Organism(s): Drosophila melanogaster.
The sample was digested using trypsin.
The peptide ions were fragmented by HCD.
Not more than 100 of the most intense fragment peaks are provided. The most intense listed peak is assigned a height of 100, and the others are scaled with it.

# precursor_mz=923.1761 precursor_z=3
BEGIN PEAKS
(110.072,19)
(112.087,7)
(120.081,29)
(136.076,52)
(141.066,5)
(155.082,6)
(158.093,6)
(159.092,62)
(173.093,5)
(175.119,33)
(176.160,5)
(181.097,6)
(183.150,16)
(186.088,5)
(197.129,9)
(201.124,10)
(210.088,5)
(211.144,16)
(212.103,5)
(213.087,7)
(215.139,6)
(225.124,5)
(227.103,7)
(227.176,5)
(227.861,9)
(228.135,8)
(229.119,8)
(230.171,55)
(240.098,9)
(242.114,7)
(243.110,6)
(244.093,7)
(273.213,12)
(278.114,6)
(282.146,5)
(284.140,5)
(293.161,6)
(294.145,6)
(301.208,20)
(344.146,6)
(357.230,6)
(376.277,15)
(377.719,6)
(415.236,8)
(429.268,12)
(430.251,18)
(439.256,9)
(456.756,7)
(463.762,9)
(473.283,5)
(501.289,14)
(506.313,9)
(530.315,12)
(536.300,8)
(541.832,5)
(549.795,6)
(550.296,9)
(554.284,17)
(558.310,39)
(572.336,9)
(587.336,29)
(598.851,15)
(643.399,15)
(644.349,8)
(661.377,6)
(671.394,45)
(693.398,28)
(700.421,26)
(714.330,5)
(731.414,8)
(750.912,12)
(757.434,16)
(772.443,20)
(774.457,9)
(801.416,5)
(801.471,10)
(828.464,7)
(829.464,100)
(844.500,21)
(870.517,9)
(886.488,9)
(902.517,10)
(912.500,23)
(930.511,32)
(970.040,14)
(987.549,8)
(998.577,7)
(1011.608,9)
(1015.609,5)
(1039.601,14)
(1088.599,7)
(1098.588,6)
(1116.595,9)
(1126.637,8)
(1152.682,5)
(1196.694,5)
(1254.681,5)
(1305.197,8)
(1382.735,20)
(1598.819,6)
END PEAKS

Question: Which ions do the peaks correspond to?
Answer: y1 at 175.119 | y6 at 661.377 | y7 at 774.457 | y9 at 1015.609 | y10++ at 572.336 | y12++ at 693.398 | y13++ at 750.912 | y17++ at 970.040 | b1 at 301.208 | b2 at 429.268 | b3 at 530.315 | b4 at 587.336 | b5 at 700.421 | b6 at 829.464 | b8 at 1039.601 | b9 at 1152.682 | b11 at 1382.735 | y1-NH3 at 158.093 | y6-NH3 at 644.349 | y7-NH3 at 757.434 | y8-NH3 at 870.517 | y9-NH3 at 998.577 | y10-NH3 at 1126.637 | y14-NH3 at 1598.819 | y16-H2O++ at 912.500 | a1 at 273.213 | a6 at 801.471 | a8 at 1011.608 | internal LDD at 344.146 | internal PLLD at 439.256 | internal PLLDD at 554.284 | R-NH3 immonium at 112.087 | cleaved tag at 230.171

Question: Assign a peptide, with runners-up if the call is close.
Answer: [TMT6plex]-AQTGLEPLLDDIEQQILTATGRR
Reliability: 0.99

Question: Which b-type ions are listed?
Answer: b1, b2, b3, b4, b5, b6, b8, b9 and b11.

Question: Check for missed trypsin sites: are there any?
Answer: 1 altogether: after R22.